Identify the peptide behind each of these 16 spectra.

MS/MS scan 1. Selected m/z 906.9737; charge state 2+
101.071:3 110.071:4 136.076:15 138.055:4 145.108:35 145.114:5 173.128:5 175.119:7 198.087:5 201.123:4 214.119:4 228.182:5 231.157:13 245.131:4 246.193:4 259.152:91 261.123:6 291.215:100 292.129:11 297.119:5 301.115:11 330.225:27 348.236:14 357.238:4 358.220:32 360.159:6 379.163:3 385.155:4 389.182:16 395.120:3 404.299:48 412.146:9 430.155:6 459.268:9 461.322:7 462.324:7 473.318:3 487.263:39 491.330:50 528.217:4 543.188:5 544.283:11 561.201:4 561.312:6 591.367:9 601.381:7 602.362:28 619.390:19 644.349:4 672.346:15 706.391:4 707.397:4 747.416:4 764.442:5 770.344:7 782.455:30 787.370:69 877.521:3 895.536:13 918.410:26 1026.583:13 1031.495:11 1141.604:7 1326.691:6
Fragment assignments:
y1 291.22
y2 404.30
y3 491.33
y4 619.39
y5 782.46
y6 895.54
y7 1026.58
y8 1141.60
y10 1326.69
b1 259.15
b2 358.22
b3 487.26
b4 544.28
b5 672.35
b6 787.37
b7 918.41
b8 1031.50
y3-H2O 473.32
y4-H2O 601.38
y4-NH3 602.36
y5-H2O 764.44
y6-H2O 877.52
b6-NH3 770.34
a1 231.16
a2 330.23
a3 459.27
a5 644.35
int(SL-CO) 173.13
int(SL) 201.12
int(ML) 245.13
int(YQ) 292.13
int(GQD) 301.12
int(DML) 360.16
int(YQS) 379.16
int(EGQD) 430.16
immonium Q 101.07
immonium Y 136.08
cleaved tag 145.11
Suggested sequence: [iTRAQ4plex]-NVEGQDMLYQSLK[iTRAQ4plex] [0.99]
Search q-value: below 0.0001; Order not shown by the fragments: none

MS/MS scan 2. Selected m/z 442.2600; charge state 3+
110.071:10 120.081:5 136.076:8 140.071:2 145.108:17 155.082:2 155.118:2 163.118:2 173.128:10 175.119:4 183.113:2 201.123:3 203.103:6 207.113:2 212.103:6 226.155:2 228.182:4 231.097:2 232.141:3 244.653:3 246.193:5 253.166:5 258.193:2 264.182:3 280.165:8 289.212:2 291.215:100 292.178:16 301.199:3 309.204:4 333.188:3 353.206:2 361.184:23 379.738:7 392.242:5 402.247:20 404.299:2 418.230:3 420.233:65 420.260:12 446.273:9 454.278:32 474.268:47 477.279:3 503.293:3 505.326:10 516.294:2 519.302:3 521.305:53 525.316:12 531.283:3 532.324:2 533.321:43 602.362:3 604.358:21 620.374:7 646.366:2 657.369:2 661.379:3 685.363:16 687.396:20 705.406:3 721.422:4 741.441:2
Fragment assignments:
y1 291.22
y2 420.26
y3 521.31
y4 620.37
y5 721.42
b1 292.18
b2 420.23
b3 533.32
b4 604.36
b5 705.41
y2-H2O 402.25
y3-H2O 503.29
y4-H2O 602.36
b3-NH3 516.29
b5-H2O 687.40
a1 264.18
a2 392.24
a3 505.33
int(TV-CO) 173.13
int(TV-H2O) 183.11
int(TV) 201.12
int(TE-CO) 203.10
int(TE) 231.10
immonium F 120.08
cleaved tag 145.11
Suggested sequence: [iTRAQ4plex]-FQIATVTEK[iTRAQ4plex] [0.99]
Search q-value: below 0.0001; Protein match: Proteasome subunit beta type-4 (Psmb4, P99026); Taxon: Mus musculus; Order not shown by the fragments: none

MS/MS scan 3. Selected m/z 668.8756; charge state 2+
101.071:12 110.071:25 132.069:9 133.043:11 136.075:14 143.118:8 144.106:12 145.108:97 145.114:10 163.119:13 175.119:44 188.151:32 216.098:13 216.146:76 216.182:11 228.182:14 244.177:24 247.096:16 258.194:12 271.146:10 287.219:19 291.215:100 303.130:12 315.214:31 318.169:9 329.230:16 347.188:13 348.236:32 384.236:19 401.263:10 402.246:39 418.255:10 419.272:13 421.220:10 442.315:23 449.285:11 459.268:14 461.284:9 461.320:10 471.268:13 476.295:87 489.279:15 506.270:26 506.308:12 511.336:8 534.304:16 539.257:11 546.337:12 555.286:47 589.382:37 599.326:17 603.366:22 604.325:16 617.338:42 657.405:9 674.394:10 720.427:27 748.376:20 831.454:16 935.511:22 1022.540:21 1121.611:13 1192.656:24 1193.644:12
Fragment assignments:
y1 291.22
y2 419.27
y3 476.30
y4 589.38
y5 720.43
y7 935.51
y8 1022.54
y9 1121.61
b1 216.15
b2 315.21
b3 402.25
b4 489.28
b5 617.34
b6 748.38
y2-H2O 401.26
y3-NH3 459.27
y6-NH3 831.45
b3-H2O 384.24
b4-H2O 471.27
b5-H2O 599.33
a1 188.15
a2 287.22
a4 461.28
int(SQ) 216.10
int(SSQ) 303.13
immonium Q 101.07
cleaved tag 145.11
Suggested sequence: [iTRAQ4plex]-AVSSQMIGQK[iTRAQ4plex] [0.99]
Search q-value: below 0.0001; Protein match: Succinate--CoA ligase [ADP-forming] subunit beta, mitochondrial (Sucla2, Q9Z2I9); Taxon: Mus musculus; Order not shown by the fragments: none

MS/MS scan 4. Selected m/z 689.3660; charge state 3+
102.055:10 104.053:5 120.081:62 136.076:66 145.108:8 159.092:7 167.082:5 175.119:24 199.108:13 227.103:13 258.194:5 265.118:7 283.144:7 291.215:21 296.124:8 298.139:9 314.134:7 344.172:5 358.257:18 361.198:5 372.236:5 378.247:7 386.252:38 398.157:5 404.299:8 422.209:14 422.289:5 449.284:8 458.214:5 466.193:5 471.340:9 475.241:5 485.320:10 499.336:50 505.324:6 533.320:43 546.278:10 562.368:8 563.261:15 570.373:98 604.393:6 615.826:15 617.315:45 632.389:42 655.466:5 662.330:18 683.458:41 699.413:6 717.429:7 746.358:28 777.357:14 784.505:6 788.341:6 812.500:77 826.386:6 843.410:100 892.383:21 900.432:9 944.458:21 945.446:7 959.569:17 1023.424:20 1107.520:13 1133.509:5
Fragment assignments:
y1 175.12
y2 361.20
y3 475.24
y4 546.28
y5 617.32
y6 746.36
y7 843.41
y7++ 422.21
y8 944.46
y9 1107.52
b3 386.25
b4 499.34
b5 570.37
b6 683.46
b7 812.50
b8 959.57
y2-NH3 344.17
y3-NH3 458.21
y7-NH3 826.39
a3 358.26
a4 471.34
a6 655.47
a7 784.51
int(TP) 199.11
int(PE) 227.10
int(YT) 265.12
int(PEA) 298.14
immonium E 102.06
immonium F 120.08
immonium Y 136.08
immonium W 159.09
cleaved tag 145.11
Suggested sequence: [iTRAQ4plex]-AGLLALEFYTPEAANWR [0.99]
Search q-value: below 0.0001; Protein match: Dipeptidyl peptidase 3 (Dpp3, Q99KK7); Taxon: Mus musculus; Order not shown by the fragments: A1-L3

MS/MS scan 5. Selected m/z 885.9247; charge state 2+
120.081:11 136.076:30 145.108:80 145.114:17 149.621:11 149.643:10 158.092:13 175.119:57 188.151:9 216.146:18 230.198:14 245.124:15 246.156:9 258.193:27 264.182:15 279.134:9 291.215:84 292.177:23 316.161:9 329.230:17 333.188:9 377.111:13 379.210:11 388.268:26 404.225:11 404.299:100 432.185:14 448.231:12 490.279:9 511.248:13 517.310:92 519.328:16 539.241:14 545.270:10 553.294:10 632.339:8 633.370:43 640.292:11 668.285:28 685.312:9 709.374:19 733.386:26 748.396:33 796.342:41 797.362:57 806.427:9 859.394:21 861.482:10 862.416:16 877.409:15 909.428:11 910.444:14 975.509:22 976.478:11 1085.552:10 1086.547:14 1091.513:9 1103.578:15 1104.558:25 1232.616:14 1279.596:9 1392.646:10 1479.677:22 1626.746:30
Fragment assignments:
y1 175.12
y3 333.19
y4 404.23
y5 517.31
y6 632.34
y7 733.39
y9 975.51
y10 1103.58
y11 1232.62
y12 1392.65
y13 1479.68
b1 292.18
b2 379.21
b3 539.24
b4 668.29
b5 796.34
b6 909.43
y1-NH3 158.09
y2-NH3 245.12
y3-NH3 316.16
y10-H2O 1085.55
y10-NH3 1086.55
a1 264.18
a3 511.25
a4 640.29
parent-NH3++ 877.41
int(SC[Carbamidomethyl]E) 377.11
immonium F 120.08
cleaved tag 145.11
Suggested sequence: [iTRAQ4plex]-FSC[Carbamidomethyl]EQLETDLAASR [0.99]
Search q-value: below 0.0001; Protein match: Golgb1 protein (Golgb1, B2RWW2); Taxon: Mus musculus; Order not shown by the fragments: A12-S13

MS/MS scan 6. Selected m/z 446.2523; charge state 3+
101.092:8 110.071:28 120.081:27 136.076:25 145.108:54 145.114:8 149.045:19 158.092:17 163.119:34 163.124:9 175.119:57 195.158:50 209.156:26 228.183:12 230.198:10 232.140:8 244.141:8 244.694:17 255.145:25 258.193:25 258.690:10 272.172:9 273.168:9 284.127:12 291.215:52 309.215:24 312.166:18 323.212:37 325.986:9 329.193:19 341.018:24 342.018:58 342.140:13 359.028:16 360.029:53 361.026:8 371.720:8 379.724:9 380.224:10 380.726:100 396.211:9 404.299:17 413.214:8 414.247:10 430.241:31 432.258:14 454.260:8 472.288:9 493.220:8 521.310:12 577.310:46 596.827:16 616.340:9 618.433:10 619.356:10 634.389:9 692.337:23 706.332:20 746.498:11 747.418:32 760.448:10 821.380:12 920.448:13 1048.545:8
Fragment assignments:
y1 175.12
y2 272.17
y3 329.19
y4 430.24
y5 577.31
y6 692.34
y7 821.38
y8 920.45
b1++ 209.16
b2++ 258.69
b3++ 323.21
b4 760.45
b4++ 380.73
b5++ 454.26
y1-NH3 158.09
y2-NH3 255.15
y3-NH3 312.17
y4-NH3 413.21
b4-H2O++ 371.72
immonium F 120.08
cleaved tag 145.11
Suggested sequence: [iTRAQ4plex]-K[iTRAQ4plex]VEDFTGPR [0.99]
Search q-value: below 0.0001; Protein match: Adipocyte-related X-chromosome expressed sequence 1 (Arxes1, C0HK79); Taxon: Mus musculus; Order not shown by the fragments: none

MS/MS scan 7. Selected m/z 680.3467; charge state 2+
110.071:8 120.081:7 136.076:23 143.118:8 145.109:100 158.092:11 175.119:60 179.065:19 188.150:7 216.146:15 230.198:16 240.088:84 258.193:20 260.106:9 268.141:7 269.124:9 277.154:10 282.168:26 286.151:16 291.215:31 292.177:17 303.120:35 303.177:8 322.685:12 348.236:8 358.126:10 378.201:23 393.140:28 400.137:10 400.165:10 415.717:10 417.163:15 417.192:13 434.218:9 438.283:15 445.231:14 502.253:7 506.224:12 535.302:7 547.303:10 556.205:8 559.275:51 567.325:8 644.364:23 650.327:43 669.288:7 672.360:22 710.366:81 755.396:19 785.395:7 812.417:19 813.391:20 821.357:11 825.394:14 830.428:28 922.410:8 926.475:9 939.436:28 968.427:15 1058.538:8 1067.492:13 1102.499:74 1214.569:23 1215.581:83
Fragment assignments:
y1 175.12
y2 303.18
y3 434.22
y4 547.30
y5 710.37
y6 825.39
y7 939.44
y8 1102.50
b1 258.19
b3 535.30
b4 650.33
b5 813.39
b6 926.48
y1-NH3 158.09
y2-NH3 286.15
y3-NH3 417.19
y7-NH3 922.41
a1 230.20
a5 785.40
int(YND) 393.14
int(NDYL) 506.22
int(YNDY) 556.21
immonium Y 136.08
cleaved tag 145.11
Suggested sequence: [iTRAQ4plex]-IYNDYLMQR [0.99]
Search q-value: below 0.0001; Protein match: Cilia- and flagella-associated protein 53 (Cfap53, Q9D439); Taxon: Mus musculus; Order not shown by the fragments: none

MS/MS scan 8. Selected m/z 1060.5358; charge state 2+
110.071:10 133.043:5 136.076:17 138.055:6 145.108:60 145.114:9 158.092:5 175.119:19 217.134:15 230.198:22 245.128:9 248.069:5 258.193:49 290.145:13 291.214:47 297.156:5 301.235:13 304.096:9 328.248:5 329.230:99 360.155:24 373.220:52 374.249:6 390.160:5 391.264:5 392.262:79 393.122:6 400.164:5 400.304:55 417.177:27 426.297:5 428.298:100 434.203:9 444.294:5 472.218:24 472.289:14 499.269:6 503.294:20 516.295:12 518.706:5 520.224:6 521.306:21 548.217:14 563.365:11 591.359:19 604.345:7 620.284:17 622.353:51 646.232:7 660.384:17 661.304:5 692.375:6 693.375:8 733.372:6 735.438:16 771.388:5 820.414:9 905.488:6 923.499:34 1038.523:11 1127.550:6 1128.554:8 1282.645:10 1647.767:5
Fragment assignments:
y1 291.21
y2 392.26
y3 521.31
y4 622.35
y5 735.44
y7 923.50
y8 1038.52
y10 1282.65
b1 258.19
b2 329.23
b3 428.30
b4 591.36
y2-H2O 374.25
y3-H2O 503.29
y4-H2O 604.35
y7-H2O 905.49
b5-H2O 660.38
b6-H2O 820.41
a1 230.20
a2 301.24
a3 400.30
a4 563.37
int(PF-CO) 217.13
int(PF) 245.13
int(SC[Carbamidomethyl]) 248.07
int(DGM) 304.10
int(PFD) 360.16
int(PFDG) 417.18
int(PFDGM) 548.22
int(PFDGMI) 661.30
immonium C(cam) 133.04
immonium Y 136.08
cleaved tag 145.11
Suggested sequence: [iTRAQ4plex]-IAVYSC[Carbamidomethyl]PFDGMITETK[iTRAQ4plex] [0.99]
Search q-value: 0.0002; Order not shown by the fragments: S5-C6, P7-F8, G10-M11

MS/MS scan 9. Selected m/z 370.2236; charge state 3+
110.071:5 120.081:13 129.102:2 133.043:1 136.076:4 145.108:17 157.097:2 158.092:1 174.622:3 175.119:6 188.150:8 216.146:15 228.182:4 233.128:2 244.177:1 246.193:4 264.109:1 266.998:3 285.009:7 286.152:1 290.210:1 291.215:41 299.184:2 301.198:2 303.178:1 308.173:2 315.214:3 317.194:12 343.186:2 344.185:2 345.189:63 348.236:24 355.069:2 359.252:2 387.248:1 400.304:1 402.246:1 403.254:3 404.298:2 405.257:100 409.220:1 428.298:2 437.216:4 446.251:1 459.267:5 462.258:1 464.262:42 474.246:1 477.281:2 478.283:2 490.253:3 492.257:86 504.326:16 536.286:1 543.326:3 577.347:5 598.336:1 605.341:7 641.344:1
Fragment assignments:
y1 291.22
y2 348.24
y2++ 174.62
y3 405.26
y4 504.33
b1 216.15
b2 345.19
b3 492.26
b4 605.34
y3-H2O 387.25
b3-H2O 474.25
a1 188.15
a2 317.19
a3 464.26
a4 577.35
int(VG-CO) 129.10
int(VG) 157.10
immonium F 120.08
cleaved tag 145.11
Suggested sequence: [iTRAQ4plex]-AEFIVGGK[iTRAQ4plex] [0.99]
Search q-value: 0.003; Protein match: Casein kinase I isoform alpha (Csnk1a1, Q8BK63); Taxon: Mus musculus; Order not shown by the fragments: none

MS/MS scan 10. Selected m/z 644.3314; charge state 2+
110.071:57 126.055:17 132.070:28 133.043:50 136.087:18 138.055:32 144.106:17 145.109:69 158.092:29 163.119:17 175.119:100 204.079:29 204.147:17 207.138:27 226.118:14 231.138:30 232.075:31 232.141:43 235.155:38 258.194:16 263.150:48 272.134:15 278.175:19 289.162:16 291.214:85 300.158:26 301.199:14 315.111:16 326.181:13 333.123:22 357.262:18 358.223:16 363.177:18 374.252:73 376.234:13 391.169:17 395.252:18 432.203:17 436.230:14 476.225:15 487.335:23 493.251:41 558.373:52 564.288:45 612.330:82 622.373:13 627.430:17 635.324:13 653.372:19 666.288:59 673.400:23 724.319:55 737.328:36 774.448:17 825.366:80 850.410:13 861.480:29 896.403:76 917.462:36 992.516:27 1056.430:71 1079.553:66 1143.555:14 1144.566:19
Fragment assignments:
y1 291.21
y4 622.37
b1 232.14
b2 363.18
b5 666.29
b6 737.33
b7 850.41
y2-CH4SO 374.25
y3-CH4SO 487.34
y4-CH4SO 558.37
y5-CH4SO 673.40
y6-CH4SO 774.45
y7-CH4SO 861.48
y8-CH4SO 992.52
b3-H2O 432.20
a1 204.15
parent-CH4SO++ 612.33
parent-H2O++ 635.32
cleaved tag 145.11
Suggested sequence: [iTRAQ4plex]-SMSTDALM[Oxidation]K[iTRAQ4plex] [0.90]
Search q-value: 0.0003; Protein match: Citrate synthase (Csl, Q80X68); Taxon: Mus musculus; Order not shown by the fragments: S3-D5

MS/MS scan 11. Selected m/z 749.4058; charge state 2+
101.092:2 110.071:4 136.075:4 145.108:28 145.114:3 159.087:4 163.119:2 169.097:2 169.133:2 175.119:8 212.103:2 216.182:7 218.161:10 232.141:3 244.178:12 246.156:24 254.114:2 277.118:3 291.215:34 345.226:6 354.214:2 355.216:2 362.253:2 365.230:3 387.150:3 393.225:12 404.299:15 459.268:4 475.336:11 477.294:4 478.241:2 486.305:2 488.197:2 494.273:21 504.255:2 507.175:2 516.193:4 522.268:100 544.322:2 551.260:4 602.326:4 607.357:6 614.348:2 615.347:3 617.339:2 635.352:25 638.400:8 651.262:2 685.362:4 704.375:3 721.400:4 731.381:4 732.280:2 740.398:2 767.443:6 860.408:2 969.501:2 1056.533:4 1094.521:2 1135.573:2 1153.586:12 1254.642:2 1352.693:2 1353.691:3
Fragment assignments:
y1 291.22
y2 404.30
y3 475.34
y4 638.40
y5 767.44
y7 969.50
y8 1056.53
y9 1153.59
y10 1254.64
b1 244.18
b2 345.23
b7 860.41
b9 1094.52
y9-H2O 1135.57
a1 216.18
parent-H2O++ 740.40
int(PSSD) 387.15
int(PSSDE) 516.19
immonium Y 136.08
cleaved tag 145.11
Suggested sequence: [iTRAQ4plex]-VTPSSDEYALK[iTRAQ4plex] [0.99]
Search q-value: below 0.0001; Protein match: Coiled-coil domain-containing protein 39 (Ccdc39, Q9D5Y1); Taxon: Mus musculus; Order not shown by the fragments: S5-D6

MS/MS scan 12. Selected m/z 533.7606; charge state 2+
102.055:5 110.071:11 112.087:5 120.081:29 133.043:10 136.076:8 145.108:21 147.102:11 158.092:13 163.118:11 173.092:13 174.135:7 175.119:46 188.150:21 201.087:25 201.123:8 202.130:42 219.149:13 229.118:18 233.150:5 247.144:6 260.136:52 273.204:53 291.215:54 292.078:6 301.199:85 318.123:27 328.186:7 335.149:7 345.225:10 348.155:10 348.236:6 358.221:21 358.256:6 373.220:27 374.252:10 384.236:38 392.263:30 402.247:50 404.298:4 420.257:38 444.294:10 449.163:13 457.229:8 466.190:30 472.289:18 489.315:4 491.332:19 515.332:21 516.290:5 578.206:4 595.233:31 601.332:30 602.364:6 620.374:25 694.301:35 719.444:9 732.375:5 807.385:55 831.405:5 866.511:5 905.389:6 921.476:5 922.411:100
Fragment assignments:
y1 175.12
y2 335.15
y3 466.19
y4 595.23
y5 694.30
y6 807.39
b1 260.14
b2 373.22
b3 472.29
b4 601.33
b5 732.38
y1-NH3 158.09
y2-NH3 318.12
y3-NH3 449.16
y4-NH3 578.21
a2 345.23
a3 444.29
immonium E 102.06
immonium R-NH3 112.09
immonium C(cam) 133.04
cleaved tag 145.11
Suggested sequence: [iTRAQ4plex]-DLVEMC[Carbamidomethyl]R [0.99]
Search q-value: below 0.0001; Protein match: Vacuolar protein sorting-associated protein 35 (Vps35, Q9EQH3); Taxon: Mus musculus; Order not shown by the fragments: none

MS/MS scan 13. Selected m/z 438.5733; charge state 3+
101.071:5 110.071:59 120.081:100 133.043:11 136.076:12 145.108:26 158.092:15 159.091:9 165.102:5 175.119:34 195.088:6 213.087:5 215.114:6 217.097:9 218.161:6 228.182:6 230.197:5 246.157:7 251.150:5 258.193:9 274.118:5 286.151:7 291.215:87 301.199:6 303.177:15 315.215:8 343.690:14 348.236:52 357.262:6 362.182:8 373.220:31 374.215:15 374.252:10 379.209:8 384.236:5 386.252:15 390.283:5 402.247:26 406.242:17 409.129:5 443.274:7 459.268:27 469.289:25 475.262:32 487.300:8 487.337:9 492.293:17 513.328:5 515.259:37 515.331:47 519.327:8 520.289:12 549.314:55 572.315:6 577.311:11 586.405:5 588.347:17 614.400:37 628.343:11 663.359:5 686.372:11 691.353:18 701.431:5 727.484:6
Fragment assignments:
y1 291.22
y2 348.24
b1 258.19
b2 373.22
b3 520.29
b4 577.31
b5 691.35
y3-NH3 459.27
a1 230.20
a3 492.29
a4 549.31
a5 663.36
immonium Q 101.07
immonium F 120.08
cleaved tag 145.11
Suggested sequence: [iTRAQ4plex]-LDFGNFQGK[iTRAQ4plex] [0.99]
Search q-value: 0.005; Protein match: Gamma-glutamylcyclotransferase (Ggct, Q9D7X8); Taxon: Mus musculus; Order not shown by the fragments: F6-Q7

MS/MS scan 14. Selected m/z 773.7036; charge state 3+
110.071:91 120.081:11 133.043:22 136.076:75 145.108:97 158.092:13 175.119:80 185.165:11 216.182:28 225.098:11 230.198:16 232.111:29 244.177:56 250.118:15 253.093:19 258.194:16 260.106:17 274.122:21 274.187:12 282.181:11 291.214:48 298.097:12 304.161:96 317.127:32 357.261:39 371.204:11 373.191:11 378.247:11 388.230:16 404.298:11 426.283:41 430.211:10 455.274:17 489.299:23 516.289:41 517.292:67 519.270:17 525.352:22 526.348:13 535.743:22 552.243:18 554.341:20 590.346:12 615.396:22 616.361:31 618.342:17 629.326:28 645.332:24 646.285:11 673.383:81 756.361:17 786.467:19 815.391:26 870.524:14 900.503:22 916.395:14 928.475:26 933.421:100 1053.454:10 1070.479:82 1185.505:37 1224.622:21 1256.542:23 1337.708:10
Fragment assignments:
y1 175.12
y2 274.19
y3 388.23
y4 516.29
y5 645.33
y7 933.42
y8 1070.48
y8++ 535.74
y9 1185.51
y10 1256.54
b1 244.18
b2 357.26
b3 517.29
b4 616.36
b5 673.38
b6 786.47
b7 900.50
y1-NH3 158.09
y3-NH3 371.20
y6-NH3 756.36
y7-NH3 916.40
y8-NH3 1053.45
a1 216.18
a3 489.30
int(DH-CO) 225.10
int(C[Carbamidomethyl]V-CO) 232.11
int(DH) 253.09
int(C[Carbamidomethyl]V) 260.11
int(IC[Carbamidomethyl]) 274.12
int(HC[Carbamidomethyl]) 298.10
int(C[Carbamidomethyl]VG) 317.13
int(IC[Carbamidomethyl]V) 373.19
int(IC[Carbamidomethyl]VG) 430.21
immonium H 110.07
immonium C(cam) 133.04
immonium Y 136.08
cleaved tag 145.11
Suggested sequence: [iTRAQ4plex]-VIC[Carbamidomethyl]VGLNYADHC[Carbamidomethyl]QEQNVR [0.99]
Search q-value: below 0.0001; Protein match: Oxaloacetate tautomerase Fahd2a, mitochondrial (Fahd2a, Q3TC72); Taxon: Mus musculus; Order not shown by the fragments: C12-Q13

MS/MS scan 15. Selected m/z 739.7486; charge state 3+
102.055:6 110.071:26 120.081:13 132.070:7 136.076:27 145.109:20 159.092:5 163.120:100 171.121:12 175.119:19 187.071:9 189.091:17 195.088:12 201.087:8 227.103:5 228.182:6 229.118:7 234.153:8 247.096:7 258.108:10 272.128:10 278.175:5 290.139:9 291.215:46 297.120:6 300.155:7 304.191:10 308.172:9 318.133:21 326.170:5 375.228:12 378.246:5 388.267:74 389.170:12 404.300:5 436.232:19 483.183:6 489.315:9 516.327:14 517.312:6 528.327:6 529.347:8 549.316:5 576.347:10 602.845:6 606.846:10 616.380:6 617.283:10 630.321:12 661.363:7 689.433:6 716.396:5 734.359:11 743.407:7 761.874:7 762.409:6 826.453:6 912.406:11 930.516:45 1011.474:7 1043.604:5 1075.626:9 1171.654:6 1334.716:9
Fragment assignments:
y1 175.12
y7 661.36
y8 762.41
b4 528.33
b7-H2O 826.45
cleaved tag 145.11
Suggested sequence: [iTRAQ4plex]-AALQNTTLQSLGLTGGSATIR [0.90]
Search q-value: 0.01; Protein match: Tether containing UBX domain for GLUT4 (Aspscr1, Q8VBT9); Taxon: Mus musculus; Order not shown by the fragments: A1-Q4, N5-L13, G15-I20

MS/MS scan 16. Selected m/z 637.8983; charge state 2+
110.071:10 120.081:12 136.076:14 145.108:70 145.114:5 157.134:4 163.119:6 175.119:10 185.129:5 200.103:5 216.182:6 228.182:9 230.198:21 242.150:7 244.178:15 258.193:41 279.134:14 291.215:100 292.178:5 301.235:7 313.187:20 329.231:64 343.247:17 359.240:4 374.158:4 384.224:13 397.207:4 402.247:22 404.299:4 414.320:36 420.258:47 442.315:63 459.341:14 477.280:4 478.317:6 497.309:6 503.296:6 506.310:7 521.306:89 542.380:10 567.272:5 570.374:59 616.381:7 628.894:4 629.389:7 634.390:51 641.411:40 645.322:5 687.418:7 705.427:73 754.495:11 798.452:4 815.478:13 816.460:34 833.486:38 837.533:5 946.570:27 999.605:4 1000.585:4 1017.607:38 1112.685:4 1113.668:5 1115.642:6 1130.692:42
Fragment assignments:
y1 291.22
y2 420.26
y3 521.31
y4 634.39
y5 705.43
y6 833.49
y7 946.57
y8 1017.61
b1 258.19
b2 329.23
b3 442.32
b4 570.37
b5 641.41
b6 754.50
y2-H2O 402.25
y3-H2O 503.30
y4-H2O 616.38
y5-H2O 687.42
y6-H2O 815.48
y6-NH3 816.46
y8-H2O 999.61
y8-NH3 1000.59
b7-H2O 837.53
a1 230.20
a2 301.24
a3 414.32
a4 542.38
parent-H2O++ 628.89
parent-NH3++ 629.39
int(AL-CO) 157.13
int(AL) 185.13
int(QA) 200.10
int(LQ) 242.15
int(ALQ) 313.19
int(ALQA) 384.22
cleaved tag 145.11
Suggested sequence: [iTRAQ4plex]-LALQALTEK[iTRAQ4plex] [0.99]
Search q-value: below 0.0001; Protein match: Cytoskeleton-associated protein 4 (Ckap4, Q8BMK4); Taxon: Mus musculus; Order not shown by the fragments: none

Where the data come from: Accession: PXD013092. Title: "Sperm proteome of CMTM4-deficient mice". Source organism: Mus musculus. Experimental condition: material: sperm; itraq mix: Cmtm4 knockout and wild type. Proteins were cut into peptides with trypsin. Measured on Q Exactive.